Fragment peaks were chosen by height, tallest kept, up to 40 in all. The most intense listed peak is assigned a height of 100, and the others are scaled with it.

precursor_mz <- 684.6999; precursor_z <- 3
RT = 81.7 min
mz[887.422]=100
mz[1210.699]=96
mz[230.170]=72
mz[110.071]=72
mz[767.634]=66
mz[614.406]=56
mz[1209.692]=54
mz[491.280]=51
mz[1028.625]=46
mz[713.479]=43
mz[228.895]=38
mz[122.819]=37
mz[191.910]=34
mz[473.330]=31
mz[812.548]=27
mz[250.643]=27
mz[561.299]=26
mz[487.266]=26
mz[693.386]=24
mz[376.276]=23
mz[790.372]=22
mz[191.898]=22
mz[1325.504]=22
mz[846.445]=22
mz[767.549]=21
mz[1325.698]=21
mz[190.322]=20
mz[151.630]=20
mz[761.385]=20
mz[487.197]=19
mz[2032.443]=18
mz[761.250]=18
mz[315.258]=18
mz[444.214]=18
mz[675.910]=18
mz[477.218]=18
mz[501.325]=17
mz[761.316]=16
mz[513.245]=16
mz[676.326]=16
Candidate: (+229.16)-TLGIVVTDHPNDAEVSR
Reliability: confident
Competing matches: none in contention
Calculated mass: 2051.0850 Da; Precursor mass error: -3.5 ppm; Cleavages seen: 10 of 16; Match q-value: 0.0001; Measured neutral mass: 2051.078 Da; Residues whose order the peaks leave open: T1-G3, T7-D8, A13-E14, V15-R17
What each peak is:
mz[887.422]=100 y8
mz[1210.699]=96 none
mz[230.170]=72 tag ion
mz[110.071]=72 Imm-H
mz[767.634]=66 none
mz[614.406]=56 b4
mz[1209.692]=54 none
mz[491.280]=51 none
mz[1028.625]=46 b8
mz[713.479]=43 b5
mz[228.895]=38 none
mz[122.819]=37 none
mz[191.910]=34 none
mz[473.330]=31 a3
mz[812.548]=27 b6
mz[250.643]=27 none
mz[561.299]=26 y5
mz[487.266]=26 none
mz[693.386]=24 none
mz[376.276]=23 none
mz[790.372]=22 y7
mz[191.898]=22 none
mz[1325.504]=22 none
mz[846.445]=22 b14^2+
mz[767.549]=21 none
mz[1325.698]=21 none
mz[190.322]=20 none
mz[151.630]=20 none
mz[761.385]=20 none
mz[487.197]=19 none
mz[2032.443]=18 none
mz[761.250]=18 none
mz[315.258]=18 none
mz[444.214]=18 y8^2+
mz[675.910]=18 none
mz[477.218]=18 none
mz[501.325]=17 b3
mz[761.316]=16 none
mz[513.245]=16 none
mz[676.326]=16 y6

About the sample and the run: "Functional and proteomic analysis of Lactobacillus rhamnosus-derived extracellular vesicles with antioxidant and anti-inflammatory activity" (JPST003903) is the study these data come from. The sample comes from Lacticaseibacillus rhamnosus. Experimental condition: strain: BS-Pro-8 (KCTC 15876BP); material: bacterial vesicles (extracellular vesicles and cell-derived vesicles, pooled); method: TMT 6-plex, nano-LC C18, Orbitrap Exploris 480; tmt channels: extracellular vesicles and cell-derived vesicles. Enzymatic digestion was performed using trypsin. The experiment used HCD for fragmentation.